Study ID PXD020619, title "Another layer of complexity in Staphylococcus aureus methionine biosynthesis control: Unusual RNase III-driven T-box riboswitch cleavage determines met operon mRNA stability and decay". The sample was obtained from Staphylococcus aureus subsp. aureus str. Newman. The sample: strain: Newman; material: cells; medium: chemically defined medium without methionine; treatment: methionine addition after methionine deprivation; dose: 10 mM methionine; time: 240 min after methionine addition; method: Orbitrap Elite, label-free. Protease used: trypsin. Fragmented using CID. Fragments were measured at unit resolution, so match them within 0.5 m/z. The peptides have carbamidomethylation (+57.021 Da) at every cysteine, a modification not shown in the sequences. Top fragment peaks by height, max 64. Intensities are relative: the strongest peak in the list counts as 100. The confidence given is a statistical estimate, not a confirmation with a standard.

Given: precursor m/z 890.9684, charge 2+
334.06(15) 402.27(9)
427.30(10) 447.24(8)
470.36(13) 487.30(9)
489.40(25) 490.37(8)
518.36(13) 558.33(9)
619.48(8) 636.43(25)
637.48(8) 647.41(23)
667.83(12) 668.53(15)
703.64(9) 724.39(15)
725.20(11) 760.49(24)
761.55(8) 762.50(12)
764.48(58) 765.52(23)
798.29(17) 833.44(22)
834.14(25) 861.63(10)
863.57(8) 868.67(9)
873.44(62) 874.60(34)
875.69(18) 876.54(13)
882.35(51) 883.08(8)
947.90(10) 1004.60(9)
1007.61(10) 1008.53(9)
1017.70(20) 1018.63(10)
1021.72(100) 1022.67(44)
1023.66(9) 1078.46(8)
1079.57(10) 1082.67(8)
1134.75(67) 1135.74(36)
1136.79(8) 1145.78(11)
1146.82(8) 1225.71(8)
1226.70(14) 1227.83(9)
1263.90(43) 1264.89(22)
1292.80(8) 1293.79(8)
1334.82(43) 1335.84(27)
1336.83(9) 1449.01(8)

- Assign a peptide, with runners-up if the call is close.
  * DAFLAELKEQFSQVR - 99%

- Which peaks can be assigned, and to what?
  1021.72 is y_8, 1134.75 is y_9, 764.48 is y_6, 882.35 is p-H2O(2+), 1022.67 is y_8 isotope, 1263.90 is y_10, 1334.82 is y_11, 1135.74 is y_9 isotope, 1335.84 is y_11 isotope, 636.43 is y_5, 489.40 is y_4, 760.49 is b_7, 765.52 is y_6 isotope, 647.41 is b_6, 1264.89 is y_10 isotope, 1017.70 is b_9, 798.29 is y_13(2+), 518.36 is b_5, 1145.78 is b_10, 1018.63 is b_9 isotope, 1004.60 is y_8-NH3, 402.27 is y_3, 1292.80 is b_11, 619.48 is a_6 or y_5-NH3, 637.48 is y_5 isotope, 1293.79 is b_11 isotope, 447.24 is b_4, 1146.82 is b_10 isotope, 761.55 is b_7 isotope